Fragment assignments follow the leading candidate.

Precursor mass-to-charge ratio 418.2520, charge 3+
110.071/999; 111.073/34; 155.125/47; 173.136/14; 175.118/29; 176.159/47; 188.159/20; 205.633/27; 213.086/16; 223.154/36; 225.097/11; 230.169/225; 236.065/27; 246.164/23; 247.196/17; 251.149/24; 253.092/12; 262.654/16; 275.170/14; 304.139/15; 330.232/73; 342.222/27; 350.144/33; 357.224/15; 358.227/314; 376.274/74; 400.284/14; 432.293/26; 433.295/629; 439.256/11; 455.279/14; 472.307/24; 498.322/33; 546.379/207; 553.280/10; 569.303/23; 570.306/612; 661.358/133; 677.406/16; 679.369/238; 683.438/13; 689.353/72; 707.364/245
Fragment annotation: y_1 376.27, y_2 433.30, y_3 546.38, y_4 683.44, y_4^2 342.22, b_1 358.23, b_2 455.28, b_3 570.31, b_4 707.36, y_6-H2O^2 439.26, b_3-NH3 553.28, b_4-H2O 689.35, a_1 330.23, a_4 679.37, internal PD 213.09, internal HL-CO 223.15, internal DH-CO 225.10, internal HL 251.15, internal DH 253.09, internal PDH 350.14, Imm-H 110.07, whole tag 230.17, Imm-H+i 111.07
Interpretation: [+229.1629]-QPDHLGK[+229.1629] 99%
Modified residues: a TMT 6/10/11-plex tag on the N-terminus and a TMT 6/10/11-plex tag on K7 | Formula: C50[13C]8H95N13[15N]2O15 | Explained intensity: 87% | Bond coverage: 6 of 6 | Taxon: Nematostella vectensis | Precursor neutral mass: 1251.734 Da | Stretches of unproven order: none

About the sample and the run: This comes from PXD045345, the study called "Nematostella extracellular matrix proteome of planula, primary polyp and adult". The material is from Nematostella vectensis. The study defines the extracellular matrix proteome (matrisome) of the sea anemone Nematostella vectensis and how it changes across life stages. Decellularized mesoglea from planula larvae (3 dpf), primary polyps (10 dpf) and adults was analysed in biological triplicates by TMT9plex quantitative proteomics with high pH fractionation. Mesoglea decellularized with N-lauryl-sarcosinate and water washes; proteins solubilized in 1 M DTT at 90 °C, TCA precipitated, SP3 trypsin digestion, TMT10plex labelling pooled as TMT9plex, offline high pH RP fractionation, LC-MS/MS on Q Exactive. The sample: material: decellularized mesoglea (extracellular matrix). Digestion: trypsin. MS/MS acquired on Q Exactive.